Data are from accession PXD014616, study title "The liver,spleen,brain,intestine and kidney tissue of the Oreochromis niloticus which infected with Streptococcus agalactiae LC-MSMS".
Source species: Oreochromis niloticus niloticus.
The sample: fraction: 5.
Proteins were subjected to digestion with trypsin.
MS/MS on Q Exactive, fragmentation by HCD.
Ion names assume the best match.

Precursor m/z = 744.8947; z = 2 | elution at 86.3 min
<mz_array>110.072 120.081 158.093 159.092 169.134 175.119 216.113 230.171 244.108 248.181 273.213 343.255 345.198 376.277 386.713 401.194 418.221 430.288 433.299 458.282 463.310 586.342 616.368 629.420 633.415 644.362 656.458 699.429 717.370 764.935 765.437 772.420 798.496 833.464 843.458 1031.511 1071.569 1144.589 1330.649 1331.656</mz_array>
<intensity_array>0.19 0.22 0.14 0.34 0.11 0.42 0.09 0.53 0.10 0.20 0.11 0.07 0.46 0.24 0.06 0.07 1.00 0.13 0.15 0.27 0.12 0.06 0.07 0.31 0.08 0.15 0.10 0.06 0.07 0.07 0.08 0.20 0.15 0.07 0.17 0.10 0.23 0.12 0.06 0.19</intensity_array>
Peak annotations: 158.093 y1-NH3 | 159.092 imm W | 175.119 y1 | 216.113 int(GW-CO) | 230.171 cleaved tag | 244.108 int(GW) | 345.198 b1 | 401.194 y3-NH3 | 418.221 y3 | 430.288 a2 | 458.282 b2 | 616.368 a3 | 644.362 b3 | 717.370 y6 | 772.420 b4 | 843.458 b5 | 1031.511 y8 | 1071.569 b7 | 1144.589 y9
Shortlist:
1. [+229.1629]-DLWQALN[+0.9840]GWR | 0.99
Formula: C66[13C]4H102N17[15N]O18 | Calculated mass: 1487.7724 Da | Error: +1.6 ppm | Backbone bonds with an ion: 7 of 9 | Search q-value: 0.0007